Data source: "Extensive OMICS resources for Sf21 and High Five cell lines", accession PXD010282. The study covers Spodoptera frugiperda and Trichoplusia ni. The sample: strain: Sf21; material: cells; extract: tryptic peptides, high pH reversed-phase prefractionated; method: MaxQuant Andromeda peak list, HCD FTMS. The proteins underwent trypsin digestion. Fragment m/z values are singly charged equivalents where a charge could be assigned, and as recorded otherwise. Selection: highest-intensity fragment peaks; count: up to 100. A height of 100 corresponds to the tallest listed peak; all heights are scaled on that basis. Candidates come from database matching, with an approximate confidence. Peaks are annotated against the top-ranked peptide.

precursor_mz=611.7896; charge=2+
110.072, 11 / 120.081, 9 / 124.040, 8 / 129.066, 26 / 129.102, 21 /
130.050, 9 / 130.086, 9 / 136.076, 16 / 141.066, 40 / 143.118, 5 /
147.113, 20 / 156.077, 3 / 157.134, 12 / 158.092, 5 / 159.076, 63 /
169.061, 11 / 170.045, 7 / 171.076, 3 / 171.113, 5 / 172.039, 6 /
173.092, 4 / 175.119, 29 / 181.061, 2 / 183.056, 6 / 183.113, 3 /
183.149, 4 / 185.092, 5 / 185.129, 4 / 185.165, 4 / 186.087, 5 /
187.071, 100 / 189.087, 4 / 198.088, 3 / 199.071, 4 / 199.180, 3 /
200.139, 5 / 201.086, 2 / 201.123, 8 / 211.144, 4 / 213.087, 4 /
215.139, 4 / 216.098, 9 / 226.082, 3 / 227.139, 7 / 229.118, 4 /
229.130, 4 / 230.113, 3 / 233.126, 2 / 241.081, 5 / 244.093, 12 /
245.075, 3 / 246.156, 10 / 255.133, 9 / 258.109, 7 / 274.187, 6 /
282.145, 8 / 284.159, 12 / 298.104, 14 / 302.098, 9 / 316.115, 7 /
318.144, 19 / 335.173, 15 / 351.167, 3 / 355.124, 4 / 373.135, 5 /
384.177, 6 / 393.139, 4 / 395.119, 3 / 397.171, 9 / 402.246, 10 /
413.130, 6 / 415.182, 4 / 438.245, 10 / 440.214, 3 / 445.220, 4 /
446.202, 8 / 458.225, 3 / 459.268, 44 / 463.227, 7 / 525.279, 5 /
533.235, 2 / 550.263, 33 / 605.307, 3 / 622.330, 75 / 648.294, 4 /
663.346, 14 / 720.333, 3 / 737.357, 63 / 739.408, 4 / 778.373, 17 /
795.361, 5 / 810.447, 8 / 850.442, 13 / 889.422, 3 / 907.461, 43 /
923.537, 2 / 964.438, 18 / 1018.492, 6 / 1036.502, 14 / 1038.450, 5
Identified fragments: 175.12 = y1 +R | 246.16 = y2 +A | 402.25 = y4 +GV | 459.27 = y5 +G | 622.33 = y6 +Y | 737.36 = y7 +D | 850.44 = y8 +L | 907.46 = y9 +G | 1036.50 = y10 +E | 187.07 = b2 +GE | 316.12 = b3 +E | 373.14 = b4 +G | 158.09 = y1-17 | 229.13 = y2-17 | 605.31 = y6-17 | 720.33 = y7-17 | 1018.49 = y10-18 | 169.06 = b2-18 | 298.10 = b3-18 | 355.12 = b4-18 | 159.08 = a2 | 143.12 = internal-GL-28 | 171.11 = internal-GL | 201.12 = internal-LD-28 | 229.12 = internal-LD | 393.14 = internal-DYGG | 415.18 = internal-EGLD | 136.08 = imm(Y)
First choice: GEEGLDYGGVAR - high, 99%
Modifications: none
Elemental formula: C51H79N15O20
Intensity explained: 50%
Cleavages seen: 9 of 11
Neutral mass: 1221.565 Da